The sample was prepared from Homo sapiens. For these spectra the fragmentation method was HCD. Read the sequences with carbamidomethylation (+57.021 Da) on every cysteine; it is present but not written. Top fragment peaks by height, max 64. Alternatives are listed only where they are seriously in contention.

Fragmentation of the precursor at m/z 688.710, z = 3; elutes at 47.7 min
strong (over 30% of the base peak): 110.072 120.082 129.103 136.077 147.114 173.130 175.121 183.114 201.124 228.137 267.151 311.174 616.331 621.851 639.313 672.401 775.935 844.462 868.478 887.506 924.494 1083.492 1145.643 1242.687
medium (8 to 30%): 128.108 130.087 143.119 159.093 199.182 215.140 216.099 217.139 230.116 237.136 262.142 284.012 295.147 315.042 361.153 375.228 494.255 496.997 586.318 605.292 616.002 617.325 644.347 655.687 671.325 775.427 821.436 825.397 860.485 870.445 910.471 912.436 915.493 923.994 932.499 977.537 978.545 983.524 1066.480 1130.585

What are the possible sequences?
- VTQWAVHPPAPAHPSLLDK [99%]

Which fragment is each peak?
y12++ (621.851) | y12+ (1242.687) | y6+ (672.401) | imm. H (110.072) | y16++ (868.478) | a2+ (173.130) | y1-H2O+ (129.103) | b2+ (201.124) | y1+ (147.114) | y17-NH3++ 13C (924.494) | b2-H2O+ (183.114) | y11+ (1145.643) | y15++ 13C (775.935) | b3-H2O+ (311.174) | imm. W (159.093) | y15++ (775.427) | y2+ (262.142) | internal WAVH (494.255) | y18+++ (655.687) | y17++ (932.499) | y1-NH3+ (130.087) | y17-NH3++ (923.994) | y9+ (977.537) | y3+ (375.228)